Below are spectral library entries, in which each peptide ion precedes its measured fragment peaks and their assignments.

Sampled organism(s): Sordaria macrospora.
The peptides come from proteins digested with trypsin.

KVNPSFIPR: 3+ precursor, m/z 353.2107
74.06 4
80.93 1
83.16 1
84.04 7
84.08 45 imm. K-NH3
86.10 75 imm. L/I
88.23 1
101.07 2
101.11 2 a1
102.06 2
110.07 3
112.09 3 imm. R-NH3
115.09 7
116.07 2
119.09 1
120.08 59 imm. F
123.87 1
126.42 2
126.44 2
129.07 2
129.10 18
130.09 2
132.08 2
136.08 3
139.09 6
140.08 2
147.11 4
157.10 5 int. PS-CO
159.09 1
164.01 1
167.08 1 int. PS-H2O
175.12 46 y1
181.13 5
183.15 4
185.09 1 int. PS
185.16 1
195.11 1
198.12 6
198.53 2
198.55 2
201.12 1
210.16 1 b2-H2O
212.10 3 int. NP
212.14 3
213.12 1
223.62 2
226.12 3
232.14 16
233.16 6
236.10 2
249.66 3
254.16 6 y2-H2O
254.65 2 b5-H2O^2+
255.14 23 y2-NH3
259.12 6
260.14 6
263.65 1 b5^2+
272.17 100 y2
281.12 2 int. NPS-H2O
288.20 2
292.68 2
297.16 2
297.19 5
299.13 2 int. NPS
314.15 2 int. PSF-H2O
315.18 7
324.20 7 b3-H2O
325.19 24 b3-NH3
332.16 4 int. PSF
335.17 2
335.21 4
342.21 34 b3
358.18 2
359.24 12
363.72 2
366.48 2
375.21 7
385.26 33 y3
385.74 4
410.28 2
422.23 2 b4-NH3
427.23 2
428.19 2
439.26 10 b4
446.28 3
470.27 8
474.28 10
478.77 2
480.29 20
487.30 9
508.29 11 b5-H2O
526.29 8 b5
532.32 96 y4
549.32 3
584.35 7
619.35 7 y5
631.53 2
638.33 2
655.35 3 b6-H2O
673.37 15 b6
Probability correct: 0.99

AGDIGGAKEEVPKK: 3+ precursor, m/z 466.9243
101.07 11
126.41 2
126.42 1
129.07 24 b2
129.10 47 y1-H2O
130.09 8 y1-NH3
136.08 3
140.01 1
147.11 20 y1
155.12 2
172.11 5
175.12 1
200.14 2 int. AK
201.12 20 int. DI-CO
219.12 5
226.15 41 int. PK
229.12 1 int. DI
240.13 1
244.09 41 b3
244.16 1
275.21 8 y2
314.18 2 int. GGAK
329.18 11 int. AKE
354.25 5 y3-H2O
372.26 41 y3
386.20 2 int. GAKE
425.21 1
429.26 1 y7^2+
430.91 1
443.22 4 a6
445.59 1
448.81 6
471.22 1 b6
471.33 7 y4
486.26 2 int. KEEV
487.33 1
493.29 9 y9^2+
495.28 2
557.29 2
572.27 4
578.34 24 y11^2+
600.37 5 y5
614.31 4
616.38 2
627.35 1
631.35 2
643.34 2
653.32 2 b8-NH3
655.36 4 y13-H2O^2+
671.34 24
711.39 2
729.41 13 y6
784.42 8
800.37 1
857.38 4
857.54 2
896.48 3
899.44 5
932.54 9
956.47 15
985.56 2 y9
1024.58 7 y10-H2O
1042.59 100 y10
1152.63 11
1164.95 2
1252.69 4 y12-H2O
1270.70 31 y12
1327.72 72 y13
Probability correct: 0.99